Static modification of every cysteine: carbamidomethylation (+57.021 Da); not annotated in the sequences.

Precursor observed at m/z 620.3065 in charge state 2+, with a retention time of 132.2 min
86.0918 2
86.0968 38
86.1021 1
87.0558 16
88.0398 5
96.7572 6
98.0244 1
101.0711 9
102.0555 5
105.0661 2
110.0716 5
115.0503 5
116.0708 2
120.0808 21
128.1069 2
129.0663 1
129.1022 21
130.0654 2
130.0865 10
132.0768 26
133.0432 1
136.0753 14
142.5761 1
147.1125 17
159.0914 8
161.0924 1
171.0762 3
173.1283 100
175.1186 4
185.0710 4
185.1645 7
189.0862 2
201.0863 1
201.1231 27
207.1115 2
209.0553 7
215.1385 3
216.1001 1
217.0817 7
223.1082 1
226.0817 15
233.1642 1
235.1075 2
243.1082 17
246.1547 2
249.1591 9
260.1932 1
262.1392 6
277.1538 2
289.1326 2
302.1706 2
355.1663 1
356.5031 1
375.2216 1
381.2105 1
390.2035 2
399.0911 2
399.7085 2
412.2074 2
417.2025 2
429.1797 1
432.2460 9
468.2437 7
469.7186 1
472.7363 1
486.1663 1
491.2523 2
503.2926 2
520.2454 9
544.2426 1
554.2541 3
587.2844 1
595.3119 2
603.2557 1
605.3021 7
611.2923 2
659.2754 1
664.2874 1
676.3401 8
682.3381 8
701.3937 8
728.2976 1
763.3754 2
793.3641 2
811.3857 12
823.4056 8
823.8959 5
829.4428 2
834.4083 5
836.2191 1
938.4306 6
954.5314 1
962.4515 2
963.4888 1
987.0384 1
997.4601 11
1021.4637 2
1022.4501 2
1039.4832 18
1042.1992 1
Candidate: SITDFAHSSFK
Est. probability: 99%
Elemental formula: C56H82N14O18
Backbone bonds with an ion: 8 of 10
Protein match: Isocitrate dehydrogenase [NADP] (TRIADDRAFT_35221, B3RKG9)
Marked peaks: immonium L/I 86.10 | immonium D 88.04 | immonium H 110.07 | immonium F 120.08 | y1-H2O 129.10 | y1-NH3 130.09 | y1 147.11 | a2 173.13 | TD-CO internal 189.09 | b2 201.12 | SF-CO internal 207.11 | IT internal 215.14 | TD internal 217.08 | SF internal 235.11 | y2-NH3 277.15 | b3 302.17 | y3 381.21 | y7^2 412.21 | y4 468.24 | y8^2 469.72 | y9^2 520.25 | y5 605.30 | prec-H2O^2 611.29 | y6 676.34 | y7 823.41 | y8 938.43 | y9-H2O 1021.46 | y9-NH3 1022.45 | y9 1039.48
Likely co-fragmented peptide: NQWESYGLDK/2 at m/z 620.28, with b2 243.11 | y2 262.14 | y3 375.22 | y4 432.25 | y6 682.34 | y7 811.39 | y8 997.46

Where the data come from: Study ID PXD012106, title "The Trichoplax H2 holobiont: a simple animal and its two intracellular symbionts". The sample was sourced from Trichoplax sp. H2. The sample: material: whole animals. Protein cleavage by trypsin. MS2 spectra: HCD, acquired on Q Exactive.